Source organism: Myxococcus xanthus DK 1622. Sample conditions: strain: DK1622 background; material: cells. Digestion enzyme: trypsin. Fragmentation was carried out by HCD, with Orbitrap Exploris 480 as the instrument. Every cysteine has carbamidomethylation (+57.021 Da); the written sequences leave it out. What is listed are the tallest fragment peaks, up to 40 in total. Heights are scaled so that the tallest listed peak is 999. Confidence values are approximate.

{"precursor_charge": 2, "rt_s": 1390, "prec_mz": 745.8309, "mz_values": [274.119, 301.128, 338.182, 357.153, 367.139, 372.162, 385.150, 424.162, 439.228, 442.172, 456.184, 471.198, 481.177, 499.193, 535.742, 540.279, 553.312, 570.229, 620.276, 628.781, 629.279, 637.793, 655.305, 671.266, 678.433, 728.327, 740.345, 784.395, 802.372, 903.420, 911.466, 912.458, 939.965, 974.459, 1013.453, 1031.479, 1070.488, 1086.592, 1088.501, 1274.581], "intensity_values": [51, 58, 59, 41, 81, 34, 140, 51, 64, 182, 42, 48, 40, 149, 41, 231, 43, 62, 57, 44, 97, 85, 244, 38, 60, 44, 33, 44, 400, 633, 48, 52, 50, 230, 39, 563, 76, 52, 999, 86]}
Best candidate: ESWGGATFDTTYR (99%)
Calculated mass: 1489.6474 Da | Backbone bonds with an ion: 10 of 12 | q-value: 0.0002 | Protein: Pyruvate carboxylase (pyc, Q1D5L2) | Organism: Myxococcus xanthus | Neutral mass: 1489.647 Da | Cleavage: one end was not made by the enzyme
Peak annotations: 338.182: y2 | 439.228: y3 | 540.279: y4 | 655.305: y5 | 802.372: y6 | 903.420: y7 | 974.459: y8 | 1031.479: y9 | 1088.501: y10 | 1274.581: y11 | 637.793: y11++ | 1070.488: y10-H2O | 629.279: y11-NH3++ | 385.150: b3-H2O | 442.172: b4-H2O | 499.193: b5-H2O | 570.229: b6-H2O | 274.119: int. SW | 301.128: int. WGG